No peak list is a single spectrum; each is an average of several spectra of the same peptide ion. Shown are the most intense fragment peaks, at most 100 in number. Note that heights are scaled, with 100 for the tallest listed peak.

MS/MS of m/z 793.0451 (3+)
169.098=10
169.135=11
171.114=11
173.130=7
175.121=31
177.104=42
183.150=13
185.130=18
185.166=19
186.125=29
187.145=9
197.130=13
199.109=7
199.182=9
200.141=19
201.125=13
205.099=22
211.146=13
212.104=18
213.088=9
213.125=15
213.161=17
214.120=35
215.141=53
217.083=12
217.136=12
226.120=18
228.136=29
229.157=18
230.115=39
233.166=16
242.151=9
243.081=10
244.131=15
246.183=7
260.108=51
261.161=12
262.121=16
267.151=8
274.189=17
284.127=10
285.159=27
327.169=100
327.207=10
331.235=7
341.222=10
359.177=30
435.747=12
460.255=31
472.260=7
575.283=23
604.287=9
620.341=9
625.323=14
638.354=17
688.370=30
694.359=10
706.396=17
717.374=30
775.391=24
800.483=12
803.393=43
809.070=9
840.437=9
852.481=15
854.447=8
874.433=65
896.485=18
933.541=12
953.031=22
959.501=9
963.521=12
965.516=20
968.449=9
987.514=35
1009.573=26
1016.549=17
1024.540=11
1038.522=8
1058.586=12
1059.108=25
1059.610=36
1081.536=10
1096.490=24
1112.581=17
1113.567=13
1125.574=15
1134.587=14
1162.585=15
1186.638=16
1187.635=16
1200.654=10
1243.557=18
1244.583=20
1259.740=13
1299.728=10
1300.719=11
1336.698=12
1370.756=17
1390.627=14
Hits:
  GASGGGGRFGYEFFLADLDGEVR (99%)
Modified residues: none; Molecular formula: C106H153N29O34; Monoisotopic mass: 2376.1135 Da; Share of listed intensity explained: 19%
Annotation: 175.121 is y1, 274.189 is y2, 460.255 is y4, 575.283 is y5, 688.370 is y6, 803.393 is y7, 874.433 is y8, 987.514 is y9, 1134.587 is y10, 1081.536 is y20²⁺, 1096.490 is b12, 1243.557 is b13, 1390.627 is b14

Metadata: Source species: Escherichia coli. Peptides were fragmented with HCD.